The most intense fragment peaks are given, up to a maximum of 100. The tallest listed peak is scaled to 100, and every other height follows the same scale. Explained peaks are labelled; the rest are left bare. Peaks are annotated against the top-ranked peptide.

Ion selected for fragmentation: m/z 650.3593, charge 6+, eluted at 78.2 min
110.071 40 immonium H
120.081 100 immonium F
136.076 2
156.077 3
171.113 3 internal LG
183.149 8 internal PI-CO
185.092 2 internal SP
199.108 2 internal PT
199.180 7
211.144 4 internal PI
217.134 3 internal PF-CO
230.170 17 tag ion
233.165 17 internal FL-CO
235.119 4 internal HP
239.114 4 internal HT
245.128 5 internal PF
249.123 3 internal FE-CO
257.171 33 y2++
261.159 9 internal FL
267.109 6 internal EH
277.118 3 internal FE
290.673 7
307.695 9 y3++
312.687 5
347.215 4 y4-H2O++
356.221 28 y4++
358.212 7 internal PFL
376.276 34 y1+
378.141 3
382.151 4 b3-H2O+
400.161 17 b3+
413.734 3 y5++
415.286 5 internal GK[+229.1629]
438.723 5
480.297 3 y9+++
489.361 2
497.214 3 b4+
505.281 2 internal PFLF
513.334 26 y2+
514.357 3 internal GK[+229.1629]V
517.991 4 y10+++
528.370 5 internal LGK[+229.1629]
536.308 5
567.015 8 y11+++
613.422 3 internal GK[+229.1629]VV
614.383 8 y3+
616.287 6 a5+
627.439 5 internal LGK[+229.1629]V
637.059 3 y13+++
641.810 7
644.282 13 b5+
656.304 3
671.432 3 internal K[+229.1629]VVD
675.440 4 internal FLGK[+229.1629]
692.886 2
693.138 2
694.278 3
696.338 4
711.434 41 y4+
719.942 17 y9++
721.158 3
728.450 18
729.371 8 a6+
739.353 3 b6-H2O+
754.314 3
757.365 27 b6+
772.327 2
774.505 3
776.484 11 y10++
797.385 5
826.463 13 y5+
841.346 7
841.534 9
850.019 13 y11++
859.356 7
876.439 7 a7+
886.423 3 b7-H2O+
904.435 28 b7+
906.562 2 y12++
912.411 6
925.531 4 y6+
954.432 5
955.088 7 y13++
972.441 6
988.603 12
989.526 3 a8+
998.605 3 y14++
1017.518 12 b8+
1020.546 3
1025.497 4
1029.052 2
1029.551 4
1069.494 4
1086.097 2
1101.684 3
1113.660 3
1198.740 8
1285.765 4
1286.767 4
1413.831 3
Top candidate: FDHPFLFIIFEEHTQSPIFLGK[+229.1629]VVDPTHK[+229.1629]
Reliability: near certain
Modified residues: a TMT 6/10/11-plex tag on K22 and a TMT 6/10/11-plex tag on K29
Chemical formula: C182[13C]8H280N40[15N]2O46
Mass error: +1.3 ppm
Matched intensity: 78%
Bond coverage: 18 of 28
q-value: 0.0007
From protein: Alpha-1-antitrypsin 1-1 (Serpina1a, P07758)
Stretches of unproven order: F1-H3, I9-Q15, G21-V23

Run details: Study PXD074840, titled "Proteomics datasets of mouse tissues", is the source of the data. Organism of origin: Mus musculus. Sample conditions: strain: C57BL/6N; sex: male and female mixed in TMT set. Protease used: trypsin. Measured on Orbitrap Exploris 240 (HCD).